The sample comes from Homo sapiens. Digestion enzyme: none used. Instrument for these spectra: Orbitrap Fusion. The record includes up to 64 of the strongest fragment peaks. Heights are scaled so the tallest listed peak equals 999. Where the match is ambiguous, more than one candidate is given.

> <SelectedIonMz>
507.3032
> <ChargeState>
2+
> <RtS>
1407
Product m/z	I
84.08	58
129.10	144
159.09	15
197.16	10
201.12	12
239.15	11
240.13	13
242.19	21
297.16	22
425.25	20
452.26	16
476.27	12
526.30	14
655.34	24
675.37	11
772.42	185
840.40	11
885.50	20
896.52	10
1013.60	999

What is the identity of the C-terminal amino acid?
Valine, i.e. V.

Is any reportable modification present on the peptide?
No modification to report.

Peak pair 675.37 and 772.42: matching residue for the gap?
A difference of 97.05 is observed; it matches proline (P), residue mass 97.05.

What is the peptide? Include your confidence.
KLPAQKTEV (99%)

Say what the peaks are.
84.08 = imm K-NH3, 242.19 = b2, 476.27 = y4, 675.37 = y6, 772.42 = y7, 885.50 = y8, 896.52 = b8, 1013.60 = precursor

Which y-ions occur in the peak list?
y4, y6, y7 and y8.

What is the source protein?
Xanthine dehydrogenase/oxidase (XDH, P47989), residues 318 to 326.

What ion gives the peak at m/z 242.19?
The signal at m/z 242.19 corresponds to b2, namely the first 2 residues (KL), charge 1+.

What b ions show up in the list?
b2 and b8.